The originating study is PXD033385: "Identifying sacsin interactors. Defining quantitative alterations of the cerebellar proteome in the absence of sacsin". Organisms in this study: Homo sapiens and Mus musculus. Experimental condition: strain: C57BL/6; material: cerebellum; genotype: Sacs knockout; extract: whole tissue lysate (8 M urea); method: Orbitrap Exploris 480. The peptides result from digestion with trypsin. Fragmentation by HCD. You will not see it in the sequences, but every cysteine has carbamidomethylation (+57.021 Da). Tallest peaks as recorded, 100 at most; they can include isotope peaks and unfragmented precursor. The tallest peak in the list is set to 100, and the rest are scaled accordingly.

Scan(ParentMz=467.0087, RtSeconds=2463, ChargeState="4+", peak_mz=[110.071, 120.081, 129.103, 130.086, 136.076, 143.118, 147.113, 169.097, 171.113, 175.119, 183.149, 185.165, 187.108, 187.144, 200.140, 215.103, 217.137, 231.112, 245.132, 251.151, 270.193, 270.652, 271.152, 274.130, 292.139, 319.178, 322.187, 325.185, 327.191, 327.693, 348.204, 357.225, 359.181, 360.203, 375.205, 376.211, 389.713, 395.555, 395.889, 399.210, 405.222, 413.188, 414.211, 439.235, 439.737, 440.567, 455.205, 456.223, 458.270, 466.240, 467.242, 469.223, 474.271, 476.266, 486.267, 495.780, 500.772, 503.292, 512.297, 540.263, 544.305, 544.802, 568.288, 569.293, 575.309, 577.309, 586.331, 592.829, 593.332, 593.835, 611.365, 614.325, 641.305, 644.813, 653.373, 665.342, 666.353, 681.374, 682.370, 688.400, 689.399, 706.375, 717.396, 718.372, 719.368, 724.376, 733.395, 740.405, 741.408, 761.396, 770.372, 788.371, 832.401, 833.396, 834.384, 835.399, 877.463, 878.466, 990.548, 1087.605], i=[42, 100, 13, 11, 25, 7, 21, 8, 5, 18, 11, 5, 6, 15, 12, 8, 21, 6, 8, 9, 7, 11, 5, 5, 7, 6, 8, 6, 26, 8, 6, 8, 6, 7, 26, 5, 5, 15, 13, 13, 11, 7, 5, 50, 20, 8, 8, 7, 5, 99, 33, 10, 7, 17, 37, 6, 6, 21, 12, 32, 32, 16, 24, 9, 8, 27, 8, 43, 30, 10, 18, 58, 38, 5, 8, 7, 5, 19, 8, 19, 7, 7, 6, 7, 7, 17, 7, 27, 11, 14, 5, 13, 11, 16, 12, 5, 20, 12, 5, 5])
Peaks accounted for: 175.119 (y1 +R), 399.210 (y3 +HS), 512.297 (y4 +I), 611.365 (y5 +V), 740.405 (y6 +E), 877.463 (y7 +H), 439.235 (y7^2), 990.548 (y8 +I), 495.780 (y8^2), 1087.605 (y9 +P), 544.305 (y9^2), 592.829 (y10^2 +P), 395.555 (y10^3), 292.139 (b3 +GPH), 455.205 (b4 +Y), 568.288 (b5 +L), 681.374 (b6 +L), 389.713 (b7^2 +P), 274.130 (b3-18), 653.373 (a6), 348.204 (int PIH), 414.211 (int HYL), 689.399 (int PIHEVI), 110.071 (imm(H)), 136.076 (imm(Y)), 395.889 (y10^3 13C), 439.737 (y7^2 13C), 544.802 (y9^2 13C), 569.293 (b5 13C), 593.332 (y10^2 13C), 593.835 (y10^2 13C2), 741.408 (y6 13C), 878.466 (y7 13C)
Leading candidate: GPHYLLPPIHEVIHSR [almost certain]
Chemical formula: C87H133N25O21
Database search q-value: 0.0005
Source protein: Hyaluronan and proteoglycan link protein 2 (Hapln2, Q9ESM3)
Protein positions: 34-49
Taxon: Mus musculus
Measured neutral mass: 1864.006 Da
Stretches of unproven order: G1-H3, H14-S15